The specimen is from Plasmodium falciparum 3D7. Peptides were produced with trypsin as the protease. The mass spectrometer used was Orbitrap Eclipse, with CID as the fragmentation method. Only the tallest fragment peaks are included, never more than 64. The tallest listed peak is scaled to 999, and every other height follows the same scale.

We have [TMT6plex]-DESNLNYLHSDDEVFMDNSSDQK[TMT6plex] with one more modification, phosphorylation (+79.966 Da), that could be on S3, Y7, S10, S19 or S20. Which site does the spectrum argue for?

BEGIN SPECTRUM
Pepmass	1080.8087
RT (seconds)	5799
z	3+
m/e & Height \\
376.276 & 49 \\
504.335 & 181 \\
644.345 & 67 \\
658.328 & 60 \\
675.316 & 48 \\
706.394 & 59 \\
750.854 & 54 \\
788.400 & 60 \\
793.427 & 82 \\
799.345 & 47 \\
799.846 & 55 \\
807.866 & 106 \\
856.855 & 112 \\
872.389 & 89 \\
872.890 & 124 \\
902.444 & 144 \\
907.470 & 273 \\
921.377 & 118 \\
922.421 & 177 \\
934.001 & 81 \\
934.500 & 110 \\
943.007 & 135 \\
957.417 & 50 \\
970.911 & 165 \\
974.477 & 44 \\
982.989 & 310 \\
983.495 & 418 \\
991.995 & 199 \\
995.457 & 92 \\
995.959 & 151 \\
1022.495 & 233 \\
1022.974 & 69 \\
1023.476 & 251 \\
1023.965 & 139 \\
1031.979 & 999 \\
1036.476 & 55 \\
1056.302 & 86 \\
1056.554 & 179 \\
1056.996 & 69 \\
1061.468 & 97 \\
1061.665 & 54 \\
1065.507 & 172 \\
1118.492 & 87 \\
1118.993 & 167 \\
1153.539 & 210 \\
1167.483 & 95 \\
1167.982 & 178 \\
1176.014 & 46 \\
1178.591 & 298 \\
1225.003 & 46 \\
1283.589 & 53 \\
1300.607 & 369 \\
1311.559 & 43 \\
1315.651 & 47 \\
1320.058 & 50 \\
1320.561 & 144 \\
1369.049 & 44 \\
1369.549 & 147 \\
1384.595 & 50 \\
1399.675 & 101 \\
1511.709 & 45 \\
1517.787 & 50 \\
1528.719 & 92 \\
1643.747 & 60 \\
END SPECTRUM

Result: site S10, [TMT6plex]-DESNLNYLHS[Phospho]DDEVFMDNSSDQK[TMT6plex]. Modification at S10 explains b9++ at 658.328, b7 at 1065.507 and b8 at 1178.591; modification at Y7 does not. The assignment to S10 agrees with b6 at 902.444, b7 at 1065.507 and b8 at 1178.591, while the assignment to S3 does not. The modification must be on S10, not on S19, to fit y6 at 907.470, y7 at 1022.495 and y9 at 1300.607.

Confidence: confident, 99%
Identified fragments: y9 at 1300.607 | b8 at 1178.591 | y6 at 907.470 | y7 at 1022.495 | y8 at 1153.539 | y2 at 504.335 | b17++ isotope at 1167.982 | b7 at 1065.507 | b17-H3PO4++ isotope at 1118.993 | b14++ at 970.911 | b15-H3PO4++ isotope at 995.959 | b21-H3PO4++ isotope at 1320.561 | b6 at 902.444 | b13-H3PO4++ isotope at 872.890 | b13++ at 921.377 | b12++ at 856.855 | b12-H3PO4++ at 807.866 | y10 at 1399.675 | b17++ at 1167.483 | y11 at 1528.719 | b15-H3PO4++ at 995.457 | b13-H3PO4++ at 872.389 | b17-H3PO4++ at 1118.492 | y5 at 793.427 | b9++ at 658.328 | b5 at 788.400 | y12 at 1643.747 | y4 at 706.394 | b11++ isotope at 799.846 | y9-NH3 at 1283.589 | b21-H3PO4++ at 1320.058 | y1 at 376.276 | b4 at 675.316 | b9 at 1315.651 | b11++ at 799.345 | b21++ at 1369.049